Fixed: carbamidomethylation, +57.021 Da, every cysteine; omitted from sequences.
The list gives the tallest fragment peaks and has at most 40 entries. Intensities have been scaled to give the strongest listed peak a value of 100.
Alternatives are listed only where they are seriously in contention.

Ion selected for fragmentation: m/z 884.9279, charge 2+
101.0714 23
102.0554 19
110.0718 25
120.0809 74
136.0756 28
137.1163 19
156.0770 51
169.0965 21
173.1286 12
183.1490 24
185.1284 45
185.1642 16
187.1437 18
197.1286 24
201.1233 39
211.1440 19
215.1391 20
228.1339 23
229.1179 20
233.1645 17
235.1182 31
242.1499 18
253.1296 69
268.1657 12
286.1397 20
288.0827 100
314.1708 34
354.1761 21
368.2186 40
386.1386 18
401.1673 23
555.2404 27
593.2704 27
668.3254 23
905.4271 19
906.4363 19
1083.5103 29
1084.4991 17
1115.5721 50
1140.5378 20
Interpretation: DGDLATLCSLLQQTPH
How sure: very likely
Other contenders: none found
Chemical formula: C74H121N21O27S
Monoisotopic mass: 1767.8461 Da
From protein: Ankyrin repeat domain-containing protein 10 (ANKRD10, Q9NXR5)
Protein positions: 32-47
Observed mass: 1767.841 Da
Ions assigned: b3 at 288.0827 | y2 at 253.1296 | y1 at 156.0770 | y2-H2O at 235.1182 | b6-H2O at 555.2404 | y5-NH3 at 593.2704 | imm(H) at 110.0718 | b7-H2O at 668.3254 | imm(Q) at 101.0714 | b4 at 401.1673 | y3 at 354.1761 | int. GDL at 286.1397

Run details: organism=Homo sapiens. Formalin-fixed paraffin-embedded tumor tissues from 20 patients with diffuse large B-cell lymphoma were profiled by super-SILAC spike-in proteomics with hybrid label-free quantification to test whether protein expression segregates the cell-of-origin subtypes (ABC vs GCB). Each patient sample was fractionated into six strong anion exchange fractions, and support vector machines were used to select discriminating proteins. Sample details: material: formalin-fixed paraffin-embedded tumor tissue; clinical group: diffuse large B-cell lymphoma; mixed: patient tumor and super-SILAC cell line standard; extract: tryptic peptides, strong anion exchange fractionation. Precursor fragmentation: HCD.